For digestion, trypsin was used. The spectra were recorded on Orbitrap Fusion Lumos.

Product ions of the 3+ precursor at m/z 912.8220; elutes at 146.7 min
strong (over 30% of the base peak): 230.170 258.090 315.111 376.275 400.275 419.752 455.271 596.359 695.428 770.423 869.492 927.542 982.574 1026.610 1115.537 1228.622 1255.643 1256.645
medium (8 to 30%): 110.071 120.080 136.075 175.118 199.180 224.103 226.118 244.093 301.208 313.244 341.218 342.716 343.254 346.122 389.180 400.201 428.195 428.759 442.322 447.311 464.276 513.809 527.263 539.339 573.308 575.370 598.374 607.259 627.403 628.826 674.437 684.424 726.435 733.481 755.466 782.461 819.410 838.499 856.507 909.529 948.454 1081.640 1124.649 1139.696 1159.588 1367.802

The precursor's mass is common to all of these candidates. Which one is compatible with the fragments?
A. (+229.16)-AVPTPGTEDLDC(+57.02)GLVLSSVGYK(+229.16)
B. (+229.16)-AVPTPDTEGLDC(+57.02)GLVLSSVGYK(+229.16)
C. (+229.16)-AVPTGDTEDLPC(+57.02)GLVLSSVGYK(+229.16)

C, which is (+229.16)-AVPTGDTEDLPC(+57.02)GLVLSSVGYK(+229.16).

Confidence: very high
Fragment matches: 136.075 [immonium Y]; 230.170 [intact tag]; 301.208 [b1]; 315.111 [int. PC(+57.02)G]; 346.122 [int. DTE]; 376.275 [y1]; 400.275 [b2]; 428.195 [int. LPC(+57.02)G]; 527.263 [int. PC(+57.02)GLV]; 539.339 [y2]; 596.359 [y3]; 598.374 [b4]; 695.428 [y4]; 770.423 [b6]; 782.461 [y5]; 869.492 [y6]; 982.574 [y7]; 1081.640 [y8]; 1115.537 [b9]; 1228.622 [b10]